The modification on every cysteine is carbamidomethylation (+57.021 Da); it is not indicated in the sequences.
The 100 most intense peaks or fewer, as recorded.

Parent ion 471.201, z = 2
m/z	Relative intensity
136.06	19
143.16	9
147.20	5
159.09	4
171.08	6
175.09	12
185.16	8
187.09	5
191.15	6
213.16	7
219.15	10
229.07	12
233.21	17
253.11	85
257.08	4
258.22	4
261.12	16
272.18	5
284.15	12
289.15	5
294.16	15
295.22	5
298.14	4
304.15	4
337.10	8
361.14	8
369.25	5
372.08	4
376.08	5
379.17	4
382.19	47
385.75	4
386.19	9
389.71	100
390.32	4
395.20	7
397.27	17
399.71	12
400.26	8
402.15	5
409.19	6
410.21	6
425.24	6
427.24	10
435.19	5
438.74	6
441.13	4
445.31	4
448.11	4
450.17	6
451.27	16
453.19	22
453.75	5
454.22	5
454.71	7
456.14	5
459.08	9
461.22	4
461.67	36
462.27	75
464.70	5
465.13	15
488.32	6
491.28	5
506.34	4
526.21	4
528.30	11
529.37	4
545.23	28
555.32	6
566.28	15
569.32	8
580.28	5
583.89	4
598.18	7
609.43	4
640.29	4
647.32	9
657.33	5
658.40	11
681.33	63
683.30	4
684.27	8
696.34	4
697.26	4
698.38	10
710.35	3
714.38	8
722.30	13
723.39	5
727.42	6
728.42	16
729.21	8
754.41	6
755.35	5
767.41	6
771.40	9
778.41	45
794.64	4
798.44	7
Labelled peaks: 175.09 -> y1 | 304.15 -> y2 | 451.27 -> y3 | 566.28 -> y4 | 681.33 -> y5 | 778.41 -> y6 | 389.71 -> y6++ | 261.12 -> b2 | 376.08 -> b3 | 491.28 -> b4 | 767.41 -> b6 | 233.21 -> a2 | 462.27 -> prec-H2O++
Putative peptide: YPDDFER 99%
Elemental formula: C42H56N10O15
Calculated mass: 940.3927 Da
Intensity explained: 33%
Backbone bonds with an ion: 6 of 6
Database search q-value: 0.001
From protein: protein-serine/threonine phosphatase (AB1Y20_009579, A0AB34K651)
Neutral mass: 940.387 Da
Order not fixed by the main ion series: none

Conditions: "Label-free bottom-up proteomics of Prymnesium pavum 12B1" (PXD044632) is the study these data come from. Species of origin: Prymnesium parvum. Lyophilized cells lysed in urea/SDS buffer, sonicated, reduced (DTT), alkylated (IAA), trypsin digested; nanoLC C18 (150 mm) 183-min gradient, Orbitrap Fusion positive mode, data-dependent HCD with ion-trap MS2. Sample conditions: strain: 12B1; material: lyophilized cell pellet; extract: tryptic peptides (urea/SDS lysate). Proteins were cut into peptides with trypsin. Mass spectrometer: Orbitrap Fusion. Fragmentation method: CID. Expect fragment mass errors of up to 0.5 m/z.